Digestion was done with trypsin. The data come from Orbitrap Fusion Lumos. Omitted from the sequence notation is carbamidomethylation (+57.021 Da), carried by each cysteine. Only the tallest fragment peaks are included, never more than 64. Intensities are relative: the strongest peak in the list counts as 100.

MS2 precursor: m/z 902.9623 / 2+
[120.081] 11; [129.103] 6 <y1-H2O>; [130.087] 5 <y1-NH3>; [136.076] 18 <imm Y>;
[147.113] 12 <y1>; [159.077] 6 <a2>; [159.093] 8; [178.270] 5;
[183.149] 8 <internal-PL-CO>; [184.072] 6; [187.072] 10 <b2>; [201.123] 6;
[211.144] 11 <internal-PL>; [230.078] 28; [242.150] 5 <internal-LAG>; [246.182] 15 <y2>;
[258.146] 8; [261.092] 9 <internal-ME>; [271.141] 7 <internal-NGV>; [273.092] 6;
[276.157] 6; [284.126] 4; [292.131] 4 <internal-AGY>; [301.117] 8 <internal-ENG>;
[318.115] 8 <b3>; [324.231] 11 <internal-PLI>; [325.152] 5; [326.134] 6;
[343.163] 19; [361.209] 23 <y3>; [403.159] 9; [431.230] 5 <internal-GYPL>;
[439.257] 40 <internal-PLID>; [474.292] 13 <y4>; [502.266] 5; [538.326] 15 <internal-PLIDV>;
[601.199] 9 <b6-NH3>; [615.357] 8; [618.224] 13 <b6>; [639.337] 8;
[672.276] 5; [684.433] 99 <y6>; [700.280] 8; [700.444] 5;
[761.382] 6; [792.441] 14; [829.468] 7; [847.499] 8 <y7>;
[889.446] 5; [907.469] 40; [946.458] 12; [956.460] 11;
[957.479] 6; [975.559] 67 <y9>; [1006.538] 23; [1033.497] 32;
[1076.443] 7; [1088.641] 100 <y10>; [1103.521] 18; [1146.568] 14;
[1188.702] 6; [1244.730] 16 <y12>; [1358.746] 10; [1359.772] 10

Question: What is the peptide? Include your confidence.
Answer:
#1 DAMENGVLAGYPLIDVK | 99%

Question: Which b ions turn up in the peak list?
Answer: b2, b3 and b6.

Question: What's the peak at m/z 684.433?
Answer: m/z 684.433, ion y6, the last 6 residues (PLIDVK), charge 1+.